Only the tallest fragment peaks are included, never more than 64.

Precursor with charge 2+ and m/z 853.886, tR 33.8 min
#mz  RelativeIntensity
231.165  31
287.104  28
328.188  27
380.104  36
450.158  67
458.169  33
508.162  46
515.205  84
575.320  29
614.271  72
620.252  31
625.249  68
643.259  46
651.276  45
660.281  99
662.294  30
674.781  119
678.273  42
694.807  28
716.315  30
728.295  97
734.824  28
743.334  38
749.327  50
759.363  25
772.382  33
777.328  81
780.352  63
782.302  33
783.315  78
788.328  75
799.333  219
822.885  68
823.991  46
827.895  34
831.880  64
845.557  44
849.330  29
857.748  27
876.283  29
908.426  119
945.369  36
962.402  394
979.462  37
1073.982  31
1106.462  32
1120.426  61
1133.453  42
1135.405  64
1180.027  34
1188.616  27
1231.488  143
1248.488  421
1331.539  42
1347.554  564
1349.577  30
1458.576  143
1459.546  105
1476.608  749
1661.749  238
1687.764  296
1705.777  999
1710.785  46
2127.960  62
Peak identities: 231.17 (y2); 908.43 (y8); 979.46 (y9); 728.30 (b7); 799.33 (b8); 962.40 (b9); 1133.45 (b11); 1248.49 (b12); 1347.55 (b13); 1476.61 (b14); 782.30 (b8-NH3); 945.37 (b9-NH3); 1458.58 (b14-H2O); 1459.55 (b14-NH3); 450.16 (internal YGND)
Best hit: LAGDPC[Carbamidomethyl]NAYGNDVEVL, very strong
Mods: carbamidomethylation on C6 | Molecular formula: C72H111N19O27S | Matched intensity: 45% | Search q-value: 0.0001 | Protein's organism: Periconia digitata | Residues whose order the peaks leave open: L1-N7, G10-N11, V15-L16

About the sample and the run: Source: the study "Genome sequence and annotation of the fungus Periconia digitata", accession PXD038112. Sample source (organism): Periconia digitata. Sample details: strain: Y3 (CNCM I-4278); material: mycelium. Cleaved with trypsin. Data acquired on timsTOF Pro.